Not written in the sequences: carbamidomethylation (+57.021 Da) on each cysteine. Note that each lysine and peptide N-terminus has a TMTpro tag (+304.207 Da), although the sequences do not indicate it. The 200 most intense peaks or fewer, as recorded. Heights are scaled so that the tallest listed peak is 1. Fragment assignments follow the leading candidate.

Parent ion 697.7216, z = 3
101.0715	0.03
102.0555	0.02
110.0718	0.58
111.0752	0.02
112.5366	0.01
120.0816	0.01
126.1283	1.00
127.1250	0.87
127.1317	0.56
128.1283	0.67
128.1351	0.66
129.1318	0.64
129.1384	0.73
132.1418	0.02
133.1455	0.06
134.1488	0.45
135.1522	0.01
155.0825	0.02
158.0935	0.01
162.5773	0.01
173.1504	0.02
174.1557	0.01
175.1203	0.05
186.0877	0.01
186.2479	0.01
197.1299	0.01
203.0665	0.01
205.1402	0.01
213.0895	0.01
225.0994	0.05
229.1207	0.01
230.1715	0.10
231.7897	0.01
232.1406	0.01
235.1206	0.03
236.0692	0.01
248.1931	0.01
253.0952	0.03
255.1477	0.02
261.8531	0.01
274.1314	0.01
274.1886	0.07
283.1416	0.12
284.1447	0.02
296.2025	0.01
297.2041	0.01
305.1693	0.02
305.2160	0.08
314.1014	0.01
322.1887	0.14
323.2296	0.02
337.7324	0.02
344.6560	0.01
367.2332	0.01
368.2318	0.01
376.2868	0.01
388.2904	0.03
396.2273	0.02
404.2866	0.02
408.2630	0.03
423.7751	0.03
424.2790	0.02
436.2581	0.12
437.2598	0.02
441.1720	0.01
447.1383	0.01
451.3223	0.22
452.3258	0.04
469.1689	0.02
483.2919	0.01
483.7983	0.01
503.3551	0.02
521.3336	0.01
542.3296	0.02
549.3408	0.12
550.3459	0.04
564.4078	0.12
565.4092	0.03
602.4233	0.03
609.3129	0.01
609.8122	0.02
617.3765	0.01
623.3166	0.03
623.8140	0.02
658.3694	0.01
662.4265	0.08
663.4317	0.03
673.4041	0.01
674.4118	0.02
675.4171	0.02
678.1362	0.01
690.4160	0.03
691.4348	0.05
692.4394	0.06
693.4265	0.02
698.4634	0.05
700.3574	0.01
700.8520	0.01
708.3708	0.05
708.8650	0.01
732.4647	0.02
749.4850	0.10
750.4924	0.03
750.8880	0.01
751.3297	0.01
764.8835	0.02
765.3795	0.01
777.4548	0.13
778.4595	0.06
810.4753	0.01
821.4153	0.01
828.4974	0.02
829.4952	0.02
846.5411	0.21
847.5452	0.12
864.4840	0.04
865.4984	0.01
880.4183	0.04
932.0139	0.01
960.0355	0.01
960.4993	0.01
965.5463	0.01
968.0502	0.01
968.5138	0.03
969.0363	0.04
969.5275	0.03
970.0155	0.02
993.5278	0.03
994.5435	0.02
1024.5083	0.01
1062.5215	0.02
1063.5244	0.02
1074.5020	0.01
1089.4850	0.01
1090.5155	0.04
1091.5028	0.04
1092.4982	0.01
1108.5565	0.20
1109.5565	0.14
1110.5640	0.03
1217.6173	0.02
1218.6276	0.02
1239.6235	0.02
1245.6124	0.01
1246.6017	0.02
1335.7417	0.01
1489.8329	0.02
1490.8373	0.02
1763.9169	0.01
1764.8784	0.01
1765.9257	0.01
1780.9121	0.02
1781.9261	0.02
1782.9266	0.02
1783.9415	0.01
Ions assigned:
- 101.0715: immonium Q
- 102.0555: immonium E
- 110.0718: immonium H
- 111.0752: immonium H 13C
- 126.1283: tag reporter
- 127.1250: tag reporter
- 127.1317: tag reporter
- 128.1283: tag reporter
- 128.1351: tag reporter
- 129.1318: tag reporter
- 129.1384: tag reporter
- 132.1418: tag reporter
- 133.1455: tag reporter
- 134.1488: tag reporter
- 135.1522: tag reporter
- 155.0825: PG internal
- 158.0935: GQ-CO internal
- 186.0877: GQ internal
- 203.0665: DS internal
- 225.0994: DH-CO internal
- 229.1207: LD internal
- 235.1206: HP internal
- 253.0952: DH internal
- 283.1416: PGQ internal
- 284.1447: PGQ internal 13C
- 305.2160: intact tag
- 396.2273: PGQL internal
- 408.2630: a1
- 423.7751: y5++
- 424.2790: y5++ 13C
- 436.2581: b1
- 437.2598: b1 13C
- 447.1383: DSED internal
- 451.3223: y1
- 452.3258: y1 13C
- 469.1689: SEDH internal
- 549.3408: b2
- 550.3459: b2 13C
- 564.4078: y2
- 565.4092: y2 13C
- 623.3166: b8++
- 623.8140: b8++ 13C
- 662.4265: b3
- 663.4317: b3 13C
- 700.3574: b10++
- 732.4647: y4-NH3
- 749.4850: y4
- 750.4924: y4 13C
- 777.4548: b4
- 778.4595: b4 13C
- 846.5411: y5
- 847.5452: y5 13C
- 864.4840: b5
- 993.5278: b6
- 1108.5565: b7
- 1109.5565: b7 13C
- 1110.5640: b7 13C2
- 1217.6173: a8
- 1218.6276: a8 13C
- 1245.6124: b8
Candidate peptides:
#1 MLLDSEDHPGQLK, 99%
Modified residues: only the fixed ones
Formula: C79[13C]14H153N19[15N]4O28S
Calculated monoisotopic mass: 2090.1327 Da
Mass error: +4.9 ppm
Explained intensity: 82%
Backbone bonds with an ion: 12 of 12
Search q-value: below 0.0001
Protein match: Pyrroline-5-carboxylate reductase 2 (Pycr2, Q922Q4)
Organism: Mus musculus
Neutral mass: 2090.143 Da
Order not fixed by the main ion series: none

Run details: Sampled organism(s): Mus musculus. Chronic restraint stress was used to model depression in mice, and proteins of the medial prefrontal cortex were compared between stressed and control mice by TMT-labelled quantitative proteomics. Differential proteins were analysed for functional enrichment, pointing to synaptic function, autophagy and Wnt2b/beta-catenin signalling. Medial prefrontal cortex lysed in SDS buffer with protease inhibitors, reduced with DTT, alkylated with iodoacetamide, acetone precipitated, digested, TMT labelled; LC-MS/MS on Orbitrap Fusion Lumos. The proteins had been digested by trypsin. Data were collected on Orbitrap Fusion Lumos.